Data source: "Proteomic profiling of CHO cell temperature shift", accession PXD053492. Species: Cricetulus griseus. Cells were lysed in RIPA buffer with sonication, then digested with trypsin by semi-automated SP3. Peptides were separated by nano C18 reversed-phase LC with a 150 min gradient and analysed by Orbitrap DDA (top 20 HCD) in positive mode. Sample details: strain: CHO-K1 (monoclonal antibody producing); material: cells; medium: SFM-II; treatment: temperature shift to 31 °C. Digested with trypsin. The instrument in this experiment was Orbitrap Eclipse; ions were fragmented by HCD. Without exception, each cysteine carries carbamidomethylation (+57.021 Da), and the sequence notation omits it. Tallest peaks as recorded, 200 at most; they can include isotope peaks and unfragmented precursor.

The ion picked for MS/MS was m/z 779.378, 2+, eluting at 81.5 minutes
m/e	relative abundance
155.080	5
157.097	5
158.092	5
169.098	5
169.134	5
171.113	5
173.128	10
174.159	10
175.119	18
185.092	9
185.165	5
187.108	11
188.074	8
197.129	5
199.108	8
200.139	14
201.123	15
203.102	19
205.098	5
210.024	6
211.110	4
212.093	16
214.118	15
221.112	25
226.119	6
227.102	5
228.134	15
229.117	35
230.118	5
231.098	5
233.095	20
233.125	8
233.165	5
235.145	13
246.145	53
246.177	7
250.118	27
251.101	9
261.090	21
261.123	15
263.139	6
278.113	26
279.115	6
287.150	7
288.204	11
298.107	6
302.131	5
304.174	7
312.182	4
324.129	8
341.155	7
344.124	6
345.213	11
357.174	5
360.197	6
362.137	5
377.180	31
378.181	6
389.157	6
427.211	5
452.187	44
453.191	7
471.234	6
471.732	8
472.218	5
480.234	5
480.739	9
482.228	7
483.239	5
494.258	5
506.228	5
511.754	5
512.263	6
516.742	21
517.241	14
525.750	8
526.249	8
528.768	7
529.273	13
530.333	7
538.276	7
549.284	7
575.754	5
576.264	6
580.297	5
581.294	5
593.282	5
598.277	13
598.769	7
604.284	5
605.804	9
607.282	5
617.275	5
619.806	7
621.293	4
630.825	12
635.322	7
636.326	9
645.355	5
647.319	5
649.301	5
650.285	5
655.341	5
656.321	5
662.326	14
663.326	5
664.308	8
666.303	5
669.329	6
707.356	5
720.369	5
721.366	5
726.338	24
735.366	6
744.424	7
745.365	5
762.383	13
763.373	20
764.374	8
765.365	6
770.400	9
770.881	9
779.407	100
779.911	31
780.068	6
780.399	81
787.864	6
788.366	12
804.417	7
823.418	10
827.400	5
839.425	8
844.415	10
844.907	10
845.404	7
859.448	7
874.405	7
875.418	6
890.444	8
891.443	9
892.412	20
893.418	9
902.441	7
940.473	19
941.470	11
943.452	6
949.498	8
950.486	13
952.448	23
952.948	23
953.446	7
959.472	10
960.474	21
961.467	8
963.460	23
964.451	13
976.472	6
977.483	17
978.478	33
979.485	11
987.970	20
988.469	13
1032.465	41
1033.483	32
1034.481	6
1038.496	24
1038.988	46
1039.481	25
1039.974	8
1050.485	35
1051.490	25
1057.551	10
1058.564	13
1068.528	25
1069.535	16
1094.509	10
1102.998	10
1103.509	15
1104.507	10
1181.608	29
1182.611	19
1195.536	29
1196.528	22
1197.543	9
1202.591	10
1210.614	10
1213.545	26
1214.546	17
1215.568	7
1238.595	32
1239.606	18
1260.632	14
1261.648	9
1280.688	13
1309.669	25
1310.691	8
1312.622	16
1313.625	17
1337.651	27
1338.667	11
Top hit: ADHQPLTEASYVNL
Probability correct: 99%
Monoisotopic mass: 1556.7471 Da
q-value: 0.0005
Observed mass: 1556.741 Da
Peptide ends: one end was not made by the enzyme
Peak assignments:
mz,ion
228.134,y_2-H2O
229.117,y_2-NH3
230.118,y_2-NH3 isotope
246.145,y_2
324.129,b_3
345.213,y_3
377.180,int. YVN
378.181,int. YVN isotope
452.187,b_4
453.191,b_4 isotope
482.228,b_9^2
516.742,b_10-H2O^2
517.241,b_10-H2O^2 isotope
525.750,b_10^2
526.249,b_10^2 isotope
598.277,b_11-H2O^2
598.769,b_11-NH3^2
607.282,b_11^2
662.326,b_6
663.326,b_6 isotope
745.365,b_7-H2O
763.373,b_7
764.374,b_7 isotope
770.881,prec-NH3^2
874.405,b_8-H2O
892.412,b_8
893.418,b_8 isotope
963.460,b_9
1032.465,b_10-H2O
1050.485,b_10
1051.490,b_10 isotope
1195.536,b_11-H2O
1213.545,b_11
1214.546,b_11 isotope
1312.622,b_12
1313.625,b_12 isotope